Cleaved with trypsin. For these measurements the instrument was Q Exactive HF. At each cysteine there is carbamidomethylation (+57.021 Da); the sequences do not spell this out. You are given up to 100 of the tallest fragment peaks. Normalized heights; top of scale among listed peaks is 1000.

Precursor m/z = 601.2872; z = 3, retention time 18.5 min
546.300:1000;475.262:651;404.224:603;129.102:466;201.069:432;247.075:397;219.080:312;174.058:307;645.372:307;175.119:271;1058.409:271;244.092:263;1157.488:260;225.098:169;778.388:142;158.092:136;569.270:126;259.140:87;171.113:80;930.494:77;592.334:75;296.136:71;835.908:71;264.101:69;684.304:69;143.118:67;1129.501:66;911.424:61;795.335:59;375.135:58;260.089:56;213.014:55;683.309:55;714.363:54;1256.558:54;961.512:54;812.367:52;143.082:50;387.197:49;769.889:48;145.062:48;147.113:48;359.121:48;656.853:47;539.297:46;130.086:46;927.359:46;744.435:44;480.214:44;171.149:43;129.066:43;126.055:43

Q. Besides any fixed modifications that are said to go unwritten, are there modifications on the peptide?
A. No, none.

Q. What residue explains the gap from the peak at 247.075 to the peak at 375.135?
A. A difference of 128.060 is observed; it matches glutamine (Q), residue mass 128.059.

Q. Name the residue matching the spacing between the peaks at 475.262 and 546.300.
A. The interval measures 71.038 and matches alanine (A), residue mass 71.037.

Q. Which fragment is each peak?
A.
mz,ion
175.119,y1+ +R
404.224,y4+ +GAT
475.262,y5+ +A
546.300,y6+ +A
645.372,y7+ +V
744.435,y8+ +V
930.494,y10+ +GE
592.334,y12++ +PR
656.853,y13++ +E
714.363,y14++ +D
778.388,y15++ +Q
835.908,y16++ +D
247.075,b2+ +MD
375.135,b3+ +Q
1058.409,b9+
1157.488,b10+ +V
1256.558,b11+ +V
158.092,y1-NH3+
259.140,y2-NH3+
387.197,y4-NH3+
769.889,y15-NH3++
219.080,a2+
1129.501,a10+
129.066,int AG
143.082,int AA
143.118,int VA-CO
171.113,int VA
244.092,int DQ
359.121,int DQD
539.297,int PRGEV

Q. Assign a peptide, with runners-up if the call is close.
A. MDQDEPRGEVVAAGATR 99%

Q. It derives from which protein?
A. Preprotein translocase subunit SecE (secE, A0ACD4B3L8, Microbacterium maritypicum), residues 1 to 17.

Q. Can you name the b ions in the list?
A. b2, b3, b9, b10 and b11.

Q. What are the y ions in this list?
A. y1, y4, y5, y6, y7, y8, y10, y12, y13, y14, y15 and y16.